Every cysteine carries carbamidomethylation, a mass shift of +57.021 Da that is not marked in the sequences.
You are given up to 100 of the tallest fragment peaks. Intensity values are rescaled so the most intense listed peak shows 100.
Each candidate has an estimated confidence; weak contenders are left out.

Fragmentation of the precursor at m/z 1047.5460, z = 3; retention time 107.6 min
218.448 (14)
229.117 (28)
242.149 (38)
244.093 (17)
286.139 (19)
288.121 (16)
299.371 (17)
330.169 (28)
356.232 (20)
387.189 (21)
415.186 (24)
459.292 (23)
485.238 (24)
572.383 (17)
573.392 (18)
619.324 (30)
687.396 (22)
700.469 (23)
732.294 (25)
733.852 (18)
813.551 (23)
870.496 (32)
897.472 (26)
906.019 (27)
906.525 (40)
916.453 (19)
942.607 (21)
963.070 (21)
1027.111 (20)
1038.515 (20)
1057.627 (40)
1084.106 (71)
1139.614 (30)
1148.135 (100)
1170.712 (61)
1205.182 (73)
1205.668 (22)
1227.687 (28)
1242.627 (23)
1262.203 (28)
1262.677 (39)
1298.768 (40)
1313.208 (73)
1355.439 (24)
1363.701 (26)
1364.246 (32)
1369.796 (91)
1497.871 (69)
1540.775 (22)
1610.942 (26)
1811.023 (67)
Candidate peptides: {"LDGETTDLQ[Deamidated]DQIAELQAQIDELKLQLAK": "85%", "LDGETTDLQDQ[Deamidated]IAELQAQIDELKLQLAK": "10%", "LDGETTDLQDQIAELQAQIDELKLQLAK isolated at M+1": "5%"}
Modifications: deamidation on Q9; Molecular formula: C135H226N34O51; Mass error: +0.8 ppm; Source protein: Myosin-10 (MYH10, P35580); Residues: 1060-1087; Organism: Homo sapiens; Observed mass: 3139.616 Da
Fragment matches (top candidate): [(459.292, "y4"), (572.383, "y5"), (700.469, "y6"), (813.551, "y7"), (942.607, "y8"), (1057.627, "y9"), (1170.712, "y10"), (1298.768, "y11"), (1369.796, "y12"), (1497.871, "y13"), (1610.942, "y14"), (870.496, "y15 2+"), (1811.023, "y16"), (906.019, "y16 2+"), (1084.106, "y19 2+"), (1205.182, "y21 2+"), (1262.677, "y22 2+"), (1313.208, "y23 2+"), (1363.701, "y24 2+"), (229.117, "b2"), (286.139, "b3"), (415.186, "b4"), (732.294, "b7"), (1139.614, "y20-H2O 2+"), (387.189, "a4"), (242.149, "internal QI"), (244.093, "internal DQ"), (288.121, "internal GET"), (906.525, "y16 2+ M+1")]

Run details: The sample was sourced from Homo sapiens. Sample details: material: lung tissue; clinical group: lung adenocarcinoma tumor; method: nanoLC-MS/MS, Q Exactive Plus, data-dependent, label-free. The proteins had been digested by trypsin. Fragmentation used: HCD.